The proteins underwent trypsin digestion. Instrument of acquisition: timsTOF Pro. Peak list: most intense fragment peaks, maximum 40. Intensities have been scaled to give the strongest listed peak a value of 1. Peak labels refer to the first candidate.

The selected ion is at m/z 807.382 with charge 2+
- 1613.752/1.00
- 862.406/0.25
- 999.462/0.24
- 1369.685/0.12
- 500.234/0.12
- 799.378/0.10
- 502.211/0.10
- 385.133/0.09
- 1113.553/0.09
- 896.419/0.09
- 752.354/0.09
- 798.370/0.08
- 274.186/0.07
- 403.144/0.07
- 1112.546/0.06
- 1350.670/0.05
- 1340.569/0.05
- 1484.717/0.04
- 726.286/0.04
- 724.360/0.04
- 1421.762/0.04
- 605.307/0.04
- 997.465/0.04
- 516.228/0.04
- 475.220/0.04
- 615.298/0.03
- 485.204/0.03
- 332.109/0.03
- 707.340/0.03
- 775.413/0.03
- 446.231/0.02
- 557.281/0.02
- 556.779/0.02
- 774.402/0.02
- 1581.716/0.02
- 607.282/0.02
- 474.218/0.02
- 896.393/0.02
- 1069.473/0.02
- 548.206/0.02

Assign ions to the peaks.
y2 at 274.186, y4 at 446.231, y8 at 862.406, y9 at 999.462, y9 2+ at 500.234, y10 at 1112.546, y10 2+ at 556.779, y13 at 1369.685, y14 at 1484.717, b3 at 332.109, b4 at 403.144, b5 at 502.211, b6 at 615.298, b7 at 752.354, b13 at 1340.569, b4-H2O at 385.133, a5 at 474.218, a7 at 724.360, precursor-H2O 2+ at 798.370, precursor at 1613.752, y10 2+ 13C at 557.281

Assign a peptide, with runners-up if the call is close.
#1 EDSAVIHGEMVGDVR [99%]